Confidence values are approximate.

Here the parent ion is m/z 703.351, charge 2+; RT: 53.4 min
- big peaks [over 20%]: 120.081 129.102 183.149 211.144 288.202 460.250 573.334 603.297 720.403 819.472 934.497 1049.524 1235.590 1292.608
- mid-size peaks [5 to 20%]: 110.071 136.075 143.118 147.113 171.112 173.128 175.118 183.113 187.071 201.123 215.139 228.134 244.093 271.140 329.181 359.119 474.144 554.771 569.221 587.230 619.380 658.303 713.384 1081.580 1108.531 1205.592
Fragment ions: y1+ +R = 175.12; y2+ +I = 288.20; y4+ +GD = 460.25; y5+ +I = 573.33; y6+ +F = 720.40; y7+ +V = 819.47; y8+ +D = 934.50; y9+ +D = 1049.52; y11+ +GE = 1235.59; y12+ +G = 1292.61; b2+ +IG = 171.11; b3+ +G = 228.13; b6+ +EDD = 587.23; b6-H2O+ = 569.22; a2+ = 143.12; GE internal = 187.07; GGE internal = 244.09; GGED internal = 359.12; F immonium = 120.08
Match: IGGEDDVFIGDIR - 99%
PTMs: none
Monoisotopic mass: 1404.6885 Da
Matched intensity: 67%
Cleavages seen: 11 of 12
Precursor neutral mass: 1404.687 Da
Order taken from the database: G10-D11

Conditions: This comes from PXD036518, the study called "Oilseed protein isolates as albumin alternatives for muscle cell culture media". Recorded for this sample: organism: Brassica napus; material: rapeseed protein isolate; extract: alkaline extraction, acid precipitation, soluble at pH 7.2, ultrafiltration 3 kDa. The protease here was trypsin. Acquisition details: instrument Orbitrap Exploris 480, fragmentation HCD.